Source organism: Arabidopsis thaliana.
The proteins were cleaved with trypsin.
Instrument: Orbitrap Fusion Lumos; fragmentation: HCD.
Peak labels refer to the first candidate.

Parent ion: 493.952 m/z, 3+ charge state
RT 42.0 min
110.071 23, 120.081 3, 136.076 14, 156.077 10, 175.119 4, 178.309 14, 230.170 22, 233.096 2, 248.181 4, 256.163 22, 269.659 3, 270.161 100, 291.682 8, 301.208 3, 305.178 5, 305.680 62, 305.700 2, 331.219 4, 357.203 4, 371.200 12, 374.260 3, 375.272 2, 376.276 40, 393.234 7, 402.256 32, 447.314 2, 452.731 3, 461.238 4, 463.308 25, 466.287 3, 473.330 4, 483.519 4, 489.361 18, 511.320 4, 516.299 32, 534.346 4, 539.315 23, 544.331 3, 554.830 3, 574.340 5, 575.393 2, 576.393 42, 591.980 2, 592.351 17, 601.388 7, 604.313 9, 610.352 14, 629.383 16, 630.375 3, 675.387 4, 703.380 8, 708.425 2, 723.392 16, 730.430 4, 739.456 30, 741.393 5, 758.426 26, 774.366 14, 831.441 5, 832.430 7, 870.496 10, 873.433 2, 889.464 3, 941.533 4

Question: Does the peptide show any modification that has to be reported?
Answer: Yes, this peptide carries a TMT 6/10/11-plex tag on the N-terminus and a TMT 6/10/11-plex tag on K9.

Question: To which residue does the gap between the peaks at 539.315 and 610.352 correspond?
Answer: The gap amounts to 71.037; the matching residue is alanine (A) at residue mass 71.037.

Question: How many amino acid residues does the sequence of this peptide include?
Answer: The peptide is 9 residues long.

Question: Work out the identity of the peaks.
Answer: 110.071 -> imm H | 136.076 -> imm Y | 230.170 -> intact tag | 270.161 -> b3^2 | 305.680 -> b4^2 | 331.219 -> b1 | 371.200 -> b5^2 | 374.260 -> a2 | 376.276 -> y1 | 402.256 -> b2 | 452.731 -> b6^2 | 489.361 -> y2 | 511.320 -> a3 | 539.315 -> b3 | 576.393 -> y3 | 610.352 -> b4 | 739.456 -> y4 | 741.393 -> b5 | 870.496 -> y5 | 941.533 -> y6

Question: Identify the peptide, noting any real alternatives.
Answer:
1) (tmt)-TAHAMYSLK(tmt) (99%)